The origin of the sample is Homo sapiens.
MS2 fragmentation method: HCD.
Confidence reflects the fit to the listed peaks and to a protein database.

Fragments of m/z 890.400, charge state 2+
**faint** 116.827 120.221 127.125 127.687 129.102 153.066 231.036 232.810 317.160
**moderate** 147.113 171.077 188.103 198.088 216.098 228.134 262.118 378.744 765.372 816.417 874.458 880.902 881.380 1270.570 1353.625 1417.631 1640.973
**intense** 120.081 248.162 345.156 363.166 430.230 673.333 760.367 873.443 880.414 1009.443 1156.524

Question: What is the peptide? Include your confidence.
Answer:
1. NTFFNFEDM[Oxidation]QEITK | 0.99

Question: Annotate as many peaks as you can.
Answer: 147.113 y1, 248.162 y2, 765.372 y6, 880.414 y7, 1009.443 y8, 1156.524 y9, 1270.570 y10, 1417.631 y11, 216.098 b2, 363.166 b3, 129.102 y1-H2O, 816.417 y7-CH4SO, 198.088 b2-H2O, 345.156 b3-H2O, 188.103 a2, 881.380 parent-H2O^2+, 262.118 int FN, 120.081 F immonium

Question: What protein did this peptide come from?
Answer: Protein NDRG4 (NDRG4, Q9ULP0), residues 48 to 61.

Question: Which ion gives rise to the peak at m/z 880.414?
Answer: Ion: y7. m/z: 880.414. Corresponds to the last 7 residues (DMQEITK), charge 1+.

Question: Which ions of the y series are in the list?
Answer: y1, y2, y6, y7, y8, y9, y10 and y11.

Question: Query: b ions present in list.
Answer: b2 and b3.